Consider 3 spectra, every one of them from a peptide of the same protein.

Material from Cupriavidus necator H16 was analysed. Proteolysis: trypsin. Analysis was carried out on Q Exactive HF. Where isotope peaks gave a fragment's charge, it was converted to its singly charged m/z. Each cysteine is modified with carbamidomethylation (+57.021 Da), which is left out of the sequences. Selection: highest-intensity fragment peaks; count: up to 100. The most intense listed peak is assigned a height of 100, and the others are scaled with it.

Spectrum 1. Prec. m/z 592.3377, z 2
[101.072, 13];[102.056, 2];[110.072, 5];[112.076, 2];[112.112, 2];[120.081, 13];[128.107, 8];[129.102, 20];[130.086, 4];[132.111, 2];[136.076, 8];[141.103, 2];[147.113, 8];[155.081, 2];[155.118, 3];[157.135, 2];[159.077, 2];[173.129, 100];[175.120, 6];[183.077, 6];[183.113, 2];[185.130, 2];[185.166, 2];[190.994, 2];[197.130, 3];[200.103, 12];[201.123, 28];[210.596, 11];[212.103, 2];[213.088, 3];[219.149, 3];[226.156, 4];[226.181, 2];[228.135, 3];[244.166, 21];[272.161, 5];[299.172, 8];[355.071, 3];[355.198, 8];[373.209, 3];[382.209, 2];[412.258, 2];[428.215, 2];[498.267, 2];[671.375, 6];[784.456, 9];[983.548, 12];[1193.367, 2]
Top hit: TVAQINALEPK, probability 99%
Fragment ions: 147.11 is y1, 244.17 is y2, 373.21 is y3, 671.38 is y6, 784.46 is y7, 983.55 is y9, 201.12 is b2, 272.16 is b3, 129.10 is y1-H2O, 130.09 is y1-NH3, 226.16 is y2-H2O, 355.20 is y3-H2O, 183.11 is b2-H2O, 382.21 is b4-H2O, 173.13 is a2, 157.14 is internal AL-CO, 185.13 is internal AL, 200.10 is internal AQ, 228.14 is internal IN, 299.17 is internal VAQ, 412.26 is internal VAQI, 428.22 is internal NALE, 101.07 is immonium Q, 102.06 is immonium E

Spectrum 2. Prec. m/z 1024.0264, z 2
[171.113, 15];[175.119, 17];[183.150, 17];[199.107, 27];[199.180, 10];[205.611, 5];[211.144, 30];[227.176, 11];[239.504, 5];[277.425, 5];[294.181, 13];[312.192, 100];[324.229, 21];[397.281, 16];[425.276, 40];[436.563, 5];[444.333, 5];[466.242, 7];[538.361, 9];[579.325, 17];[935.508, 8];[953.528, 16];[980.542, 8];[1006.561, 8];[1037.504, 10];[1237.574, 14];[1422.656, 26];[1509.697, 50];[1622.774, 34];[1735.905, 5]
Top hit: TPLIISGQAENQTDLYQR, probability 99%
Fragment ions: 175.12 is y1, 466.24 is y3, 579.33 is y4, 1037.50 is y8, 1237.57 is y10, 1422.66 is y12, 1509.70 is y13, 1622.77 is y14, 199.11 is b2, 312.19 is b3, 425.28 is b4, 538.36 is b5, 294.18 is b3-H2O, 171.11 is a2, 397.28 is a4, 183.15 is internal PL-CO, 199.18 is internal LI-CO, 211.14 is internal PL, 227.18 is internal LI, 324.23 is internal PLI

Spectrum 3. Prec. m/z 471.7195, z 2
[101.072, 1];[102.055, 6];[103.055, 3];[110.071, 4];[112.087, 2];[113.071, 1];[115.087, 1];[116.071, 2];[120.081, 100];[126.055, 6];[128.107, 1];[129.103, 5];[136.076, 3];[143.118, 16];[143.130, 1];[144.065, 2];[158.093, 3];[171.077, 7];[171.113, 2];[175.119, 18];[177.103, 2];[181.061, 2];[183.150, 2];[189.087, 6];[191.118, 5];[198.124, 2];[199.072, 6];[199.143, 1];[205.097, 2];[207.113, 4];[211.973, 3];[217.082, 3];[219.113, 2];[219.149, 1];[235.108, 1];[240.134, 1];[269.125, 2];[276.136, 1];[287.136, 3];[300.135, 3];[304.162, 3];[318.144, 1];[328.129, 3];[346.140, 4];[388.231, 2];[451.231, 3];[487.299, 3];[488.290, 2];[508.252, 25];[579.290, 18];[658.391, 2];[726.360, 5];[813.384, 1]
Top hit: ESFAGFER, probability 99%
Fragment ions: 175.12 is y1, 304.16 is y2, 451.23 is y3, 508.25 is y4, 579.29 is y5, 726.36 is y6, 813.38 is y7, 217.08 is b2, 158.09 is y1-NH3, 287.14 is y2-NH3, 199.07 is b2-H2O, 346.14 is b3-H2O, 102.06 is a1, 189.09 is a2, 177.10 is internal GF-CO, 191.12 is internal FA-CO, 205.10 is internal GF, 207.11 is internal SF-CO, 219.11 is internal FA, 235.11 is internal SF, 276.14 is internal FAG, 112.09 is immonium R-NH3, 120.08 is immonium F

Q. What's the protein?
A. Protein translocase subunit SecA (secA, Q0K6N3).

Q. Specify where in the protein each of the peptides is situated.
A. TVAQINALEPK (24-34), TPLIISGQAENQTDLYQR (221-238), ESFAGFER (767-774).

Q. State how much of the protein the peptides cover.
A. Residue count: 37 covered of 925 total (4%).